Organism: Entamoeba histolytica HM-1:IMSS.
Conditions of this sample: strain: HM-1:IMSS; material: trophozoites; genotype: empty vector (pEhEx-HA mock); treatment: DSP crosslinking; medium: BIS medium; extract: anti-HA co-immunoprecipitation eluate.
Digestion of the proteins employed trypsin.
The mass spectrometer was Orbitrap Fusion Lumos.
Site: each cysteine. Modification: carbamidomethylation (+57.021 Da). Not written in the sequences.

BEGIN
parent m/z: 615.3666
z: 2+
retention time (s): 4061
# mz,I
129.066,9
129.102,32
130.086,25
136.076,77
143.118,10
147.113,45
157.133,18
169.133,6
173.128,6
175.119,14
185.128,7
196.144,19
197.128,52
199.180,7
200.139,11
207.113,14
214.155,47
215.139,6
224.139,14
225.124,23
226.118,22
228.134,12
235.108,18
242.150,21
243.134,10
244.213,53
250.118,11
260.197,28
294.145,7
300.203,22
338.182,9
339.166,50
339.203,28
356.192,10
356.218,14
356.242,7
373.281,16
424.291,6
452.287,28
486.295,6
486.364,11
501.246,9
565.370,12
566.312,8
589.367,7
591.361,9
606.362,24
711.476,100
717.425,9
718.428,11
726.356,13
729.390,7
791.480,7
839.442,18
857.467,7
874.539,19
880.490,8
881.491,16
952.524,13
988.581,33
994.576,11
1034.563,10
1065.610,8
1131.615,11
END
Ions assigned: y(1)-H2O (129.10); y(1)-NH3 (130.09); imm Y (136.08); y(1) (147.11); int LN-CO (200.14); a(2) (214.16); b(2)-H2O (224.14); b(2)-NH3 (225.12); int PQ (226.12); int LN (228.13); b(2) (242.15); y(2) (260.20); b(3)-H2O (338.18); b(3)-NH3 (339.17); int PQL (339.20); b(3) (356.19); y(6) 2+ (356.24); y(3) (373.28); int PQLL (452.29); y(4) (486.36); b(4)-H2O (501.25); int PQLLI (565.37); p-H2O 2+ (606.36); y(6) (711.48); b(6)-H2O (726.36); b(7)-H2O (839.44); y(7) (874.54); b(8)-H2O (952.52); y(8) (988.58); b(9)-H2O (1065.61)
Candidate: QLNYPQLLIK [almost certain, 99%]
Chemical formula: C58H96N14O15
Monoisotopic mass: 1228.7180 Da
Matched intensity: 64%
Bond coverage: 7 of 9
Organism: Entamoeba histolytica
Order not fixed by the main ion series: Q1-L2, P5-Q6